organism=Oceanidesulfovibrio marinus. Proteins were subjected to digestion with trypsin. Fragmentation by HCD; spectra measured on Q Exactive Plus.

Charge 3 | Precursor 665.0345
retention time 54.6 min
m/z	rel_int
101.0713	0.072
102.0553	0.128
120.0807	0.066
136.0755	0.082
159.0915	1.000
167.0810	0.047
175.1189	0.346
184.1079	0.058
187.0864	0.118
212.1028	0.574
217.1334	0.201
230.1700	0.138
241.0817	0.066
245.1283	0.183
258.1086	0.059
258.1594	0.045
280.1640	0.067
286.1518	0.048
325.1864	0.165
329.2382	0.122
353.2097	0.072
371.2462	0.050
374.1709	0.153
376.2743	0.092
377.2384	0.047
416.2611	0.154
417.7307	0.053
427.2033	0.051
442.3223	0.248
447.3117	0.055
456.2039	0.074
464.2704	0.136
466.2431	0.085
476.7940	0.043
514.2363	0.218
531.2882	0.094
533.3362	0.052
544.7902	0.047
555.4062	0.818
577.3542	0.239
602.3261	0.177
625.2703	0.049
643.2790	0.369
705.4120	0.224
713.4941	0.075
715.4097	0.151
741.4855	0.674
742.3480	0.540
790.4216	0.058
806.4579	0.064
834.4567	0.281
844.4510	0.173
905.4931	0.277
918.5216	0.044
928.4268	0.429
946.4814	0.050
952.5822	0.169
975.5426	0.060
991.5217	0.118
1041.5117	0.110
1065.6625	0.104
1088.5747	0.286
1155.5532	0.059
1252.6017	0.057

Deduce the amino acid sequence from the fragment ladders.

The precursor's neutral mass is 1992.082 Da, given m/z 665.0345 and charge 3+.

y ladder, read from the C-terminal end, beginning with water plus a proton (19.018):
y1 175.1189: +156.1011 = R
y3 427.2033: +252.0844 = a gap that may be D + H (this step gives no order)
y4 514.2363: +87.0330 = S
y5 643.2790: +129.0427 = E
y6 742.3480: +99.0690 = V
y7 928.4268: +186.0788 = W
y8 1041.5117: +113.0849 = L/I
y9 1155.5532: +114.0415 = N
y10 1252.6017: +97.0485 = P
End of the y ladder to MH+: 740.49 = unidentified residues

b ladder, starting at 1.007 for a proton, read from the N-terminus:
b1 329.2382: +328.2309 = V with the terminal +229.16
b2 442.3223: +113.0841 = L/I
b3 555.4062: +113.0839 = L/I
b4 741.4855: +186.0793 = W
b6 952.5822: +211.0967 = a gap that may be N + P (this step gives no order)
b7 1065.6625: +113.0803 = L/I

Partial sequence: [+229.1629]-VLLWPNLWVES[252.0844 Da]R. Any L could be I.

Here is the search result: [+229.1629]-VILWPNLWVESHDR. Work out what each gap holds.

252.0844 Da is HD, whose residues add up to 252.086.
Peptide mass: 1992.078 Da (calculated).

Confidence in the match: firm
Ions assigned: 102.06 -> immonium E, 159.09 -> immonium W, 175.12 -> y1, 184.11 -> int(PN-28), 212.10 -> int(PN), 230.17 -> intact tag, 325.19 -> int(PNL), 329.24 -> b1, 427.20 -> y3, 442.32 -> b2, 456.20 -> y7-17^2, 514.24 -> y4, 555.41 -> b3, 625.27 -> y5-18, 643.28 -> y5, 713.49 -> a4, 741.49 -> b4, 742.35 -> y6, 928.43 -> y7, 952.58 -> b6, 1041.51 -> y8, 1065.66 -> b7, 1155.55 -> y9, 1252.60 -> y10